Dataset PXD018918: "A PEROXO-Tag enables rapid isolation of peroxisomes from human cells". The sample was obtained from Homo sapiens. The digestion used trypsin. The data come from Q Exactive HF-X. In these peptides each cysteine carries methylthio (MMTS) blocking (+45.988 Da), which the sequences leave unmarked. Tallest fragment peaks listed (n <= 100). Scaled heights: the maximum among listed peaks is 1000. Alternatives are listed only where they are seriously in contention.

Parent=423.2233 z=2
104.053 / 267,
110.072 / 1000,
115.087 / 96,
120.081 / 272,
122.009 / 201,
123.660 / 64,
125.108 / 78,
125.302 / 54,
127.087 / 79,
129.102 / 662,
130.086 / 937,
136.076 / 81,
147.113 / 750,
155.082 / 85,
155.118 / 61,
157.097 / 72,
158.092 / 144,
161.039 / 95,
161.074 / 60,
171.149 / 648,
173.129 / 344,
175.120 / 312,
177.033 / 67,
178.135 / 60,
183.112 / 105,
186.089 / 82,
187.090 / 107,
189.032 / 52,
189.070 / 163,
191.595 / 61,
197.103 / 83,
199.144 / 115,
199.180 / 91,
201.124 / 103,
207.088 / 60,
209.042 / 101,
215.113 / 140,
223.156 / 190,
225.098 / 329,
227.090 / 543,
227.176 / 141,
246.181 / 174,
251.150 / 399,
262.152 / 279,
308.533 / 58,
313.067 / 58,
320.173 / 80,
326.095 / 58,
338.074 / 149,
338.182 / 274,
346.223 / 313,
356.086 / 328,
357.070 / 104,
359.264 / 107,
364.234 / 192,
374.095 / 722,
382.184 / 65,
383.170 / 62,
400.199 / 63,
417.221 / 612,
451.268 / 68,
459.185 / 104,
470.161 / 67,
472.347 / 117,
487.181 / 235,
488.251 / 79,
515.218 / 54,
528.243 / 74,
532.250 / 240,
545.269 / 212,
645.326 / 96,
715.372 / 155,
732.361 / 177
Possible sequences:
1) CSHLLVK, 90%
Modified residues: only the fixed ones
Formula: C36H64N10O9S2
Theoretical neutral mass: 844.4299 Da
Error: +2.5 ppm
Backbone bonds with an ion: 4 of 6
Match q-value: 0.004
Residues the ladder does not order: C1-H3
Peak annotations: 110.072 = H immonium, 130.086 = y1-NH3, 147.113 = y1, 374.095 = b3, 129.102 = y1-H2O, 356.086 = b3-H2O, 338.182 = int SHL, 487.181 = b4, 122.009 = a1, 364.234 = int HLL, 246.181 = y2, 472.347 = y4, 359.264 = y3, 459.185 = a4, 209.042 = a2, 320.173 = int SHL-H2O, 451.268 = int SHLL